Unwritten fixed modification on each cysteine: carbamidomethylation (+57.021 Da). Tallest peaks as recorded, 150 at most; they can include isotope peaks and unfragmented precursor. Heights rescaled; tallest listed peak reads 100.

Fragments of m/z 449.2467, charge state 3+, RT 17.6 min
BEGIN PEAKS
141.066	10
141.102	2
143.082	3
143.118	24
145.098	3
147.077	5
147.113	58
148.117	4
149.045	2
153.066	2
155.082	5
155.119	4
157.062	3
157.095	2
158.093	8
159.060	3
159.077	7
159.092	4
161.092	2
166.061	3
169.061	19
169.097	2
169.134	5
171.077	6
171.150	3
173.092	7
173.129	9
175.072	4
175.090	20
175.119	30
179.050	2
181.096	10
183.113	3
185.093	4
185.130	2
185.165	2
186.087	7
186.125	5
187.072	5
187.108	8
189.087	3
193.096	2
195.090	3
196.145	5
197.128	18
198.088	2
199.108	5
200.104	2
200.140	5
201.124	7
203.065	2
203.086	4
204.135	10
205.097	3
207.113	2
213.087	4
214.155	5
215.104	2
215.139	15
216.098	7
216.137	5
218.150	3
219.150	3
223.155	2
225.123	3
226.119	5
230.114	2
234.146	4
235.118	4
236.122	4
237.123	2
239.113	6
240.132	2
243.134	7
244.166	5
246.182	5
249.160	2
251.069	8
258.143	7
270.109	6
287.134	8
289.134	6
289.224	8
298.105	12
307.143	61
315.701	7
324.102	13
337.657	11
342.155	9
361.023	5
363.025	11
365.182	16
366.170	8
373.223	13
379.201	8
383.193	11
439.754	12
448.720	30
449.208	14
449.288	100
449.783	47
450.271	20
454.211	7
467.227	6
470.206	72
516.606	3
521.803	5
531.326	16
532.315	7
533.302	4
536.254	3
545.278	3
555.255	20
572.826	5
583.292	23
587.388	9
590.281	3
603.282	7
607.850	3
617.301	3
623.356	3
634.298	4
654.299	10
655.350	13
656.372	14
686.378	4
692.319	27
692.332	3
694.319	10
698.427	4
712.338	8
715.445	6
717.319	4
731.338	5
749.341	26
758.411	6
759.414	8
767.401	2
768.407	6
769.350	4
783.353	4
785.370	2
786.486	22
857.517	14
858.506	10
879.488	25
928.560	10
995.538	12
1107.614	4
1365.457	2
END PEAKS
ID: MATNAAAQNAIK[Methyl]K
Reliability: 35%
Measured neutral mass: 1344.718 Da
Peak annotations:
147.113,y1
289.224,y2
587.388,y5
715.445,y6
786.486,y7
857.517,y8
928.560,y9
521.803,y10++
607.850,y12++
203.086,b2
698.427,y6-NH3
175.090,a2
148.117,y1 isotope

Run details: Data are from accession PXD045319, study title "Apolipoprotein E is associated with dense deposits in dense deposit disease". The sample is from Homo sapiens. Sample conditions: material: laser-microdissected glomeruli (FFPE kidney biopsy); clinical group: C3 glomerulonephritis. The enzyme used for digestion was trypsin.